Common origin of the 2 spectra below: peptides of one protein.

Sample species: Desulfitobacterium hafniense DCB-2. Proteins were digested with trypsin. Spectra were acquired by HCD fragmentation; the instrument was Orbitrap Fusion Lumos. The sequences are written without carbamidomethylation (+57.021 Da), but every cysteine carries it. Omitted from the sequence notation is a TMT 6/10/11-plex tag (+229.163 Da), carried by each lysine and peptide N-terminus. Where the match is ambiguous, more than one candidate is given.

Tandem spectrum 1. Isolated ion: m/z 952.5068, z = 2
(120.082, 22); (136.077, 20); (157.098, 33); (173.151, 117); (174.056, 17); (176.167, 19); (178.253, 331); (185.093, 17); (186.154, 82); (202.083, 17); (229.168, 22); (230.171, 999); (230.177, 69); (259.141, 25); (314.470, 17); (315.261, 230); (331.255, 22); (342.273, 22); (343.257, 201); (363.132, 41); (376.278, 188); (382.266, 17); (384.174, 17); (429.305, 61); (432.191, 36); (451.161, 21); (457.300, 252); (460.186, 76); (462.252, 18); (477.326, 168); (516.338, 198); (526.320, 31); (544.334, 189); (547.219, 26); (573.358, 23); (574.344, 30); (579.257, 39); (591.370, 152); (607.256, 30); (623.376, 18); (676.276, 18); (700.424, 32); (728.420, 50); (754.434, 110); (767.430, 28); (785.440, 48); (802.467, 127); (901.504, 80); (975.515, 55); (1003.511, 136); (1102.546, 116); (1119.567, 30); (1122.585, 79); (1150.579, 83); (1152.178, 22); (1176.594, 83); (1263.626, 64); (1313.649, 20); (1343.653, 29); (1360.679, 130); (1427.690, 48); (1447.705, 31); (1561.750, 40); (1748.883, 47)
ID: INSPSGW[+31.9898]FYNTK, 90%
Fragment annotation: {"376.278": "y1+", "477.326": "y2+", "591.370": "y3+", "754.434": "y4+", "901.504": "y5+", "1119.567": "y6+", "1176.594": "y7+", "1263.626": "y8+", "1360.679": "y9+", "1447.705": "y10+", "1561.750": "y11+", "343.257": "b1+", "457.300": "b2+", "544.334": "b3+", "728.420": "b5+", "785.440": "b6+", "1003.511": "b7+", "1150.579": "b8+", "1313.649": "b9+", "1427.690": "b10+", "573.358": "y3-H2O+", "574.344": "y3-NH3+", "1102.546": "y6-NH3+", "1343.653": "y9-NH3+", "526.320": "b3-H2O+", "623.376": "b4-H2O+", "767.430": "b6-H2O+", "315.261": "a1+", "429.305": "a2+", "516.338": "a3+", "700.424": "a5+", "975.515": "a7+", "1122.585": "a8+", "157.098": "int. SP-CO", "185.093": "int. SP", "202.083": "int. NS", "363.132": "int. SGW[+31.9898]", "460.186": "int. PSGW[+31.9898]", "607.256": "int. PSGW[+31.9898]F", "120.082": "imm. F", "136.077": "imm. Y", "230.171": "tag ion"}

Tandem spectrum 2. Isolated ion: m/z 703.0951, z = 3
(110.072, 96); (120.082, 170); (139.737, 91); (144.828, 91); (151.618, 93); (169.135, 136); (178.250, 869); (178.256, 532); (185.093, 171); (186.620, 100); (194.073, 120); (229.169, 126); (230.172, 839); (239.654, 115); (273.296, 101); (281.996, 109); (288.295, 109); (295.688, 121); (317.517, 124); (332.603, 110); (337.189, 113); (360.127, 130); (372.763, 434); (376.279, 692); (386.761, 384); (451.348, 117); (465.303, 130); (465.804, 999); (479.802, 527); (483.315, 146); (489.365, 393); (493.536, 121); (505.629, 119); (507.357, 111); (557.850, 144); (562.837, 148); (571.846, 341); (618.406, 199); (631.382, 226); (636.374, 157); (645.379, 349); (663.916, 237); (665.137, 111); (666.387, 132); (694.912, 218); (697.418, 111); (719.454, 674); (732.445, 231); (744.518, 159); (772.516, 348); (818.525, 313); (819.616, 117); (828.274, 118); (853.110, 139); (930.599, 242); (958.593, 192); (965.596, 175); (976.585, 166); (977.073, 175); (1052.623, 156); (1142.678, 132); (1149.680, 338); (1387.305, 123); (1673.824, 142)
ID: KGQWPSFVTEIK, 99%
Fragment annotation: {"376.279": "y1+", "489.365": "y2+", "618.406": "y3+", "719.454": "y4+", "818.525": "y5+", "965.596": "y6+", "1052.623": "y7+", "1149.680": "y8+", "772.516": "b3+", "386.761": "b3++", "958.593": "b4+", "479.802": "b4++", "1142.678": "b6+", "571.846": "b6++", "645.379": "b7++", "694.912": "b8++", "562.837": "b6-H2O++", "636.374": "b7-H2O++", "744.518": "a3+", "930.599": "a4+", "697.418": "precursor-NH3+++", "185.093": "int. PS", "120.082": "imm. F", "230.172": "tag ion"}

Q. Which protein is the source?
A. Sulfite reductase, dissimilatory-type alpha subunit (Dhaf_0252, B8G0Q1).

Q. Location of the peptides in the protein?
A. KGQWPSFVTEIK (14-25), INSPSGWFYNTK (89-100).

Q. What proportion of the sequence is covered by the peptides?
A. Coverage: 24 of 397 residues, 6%.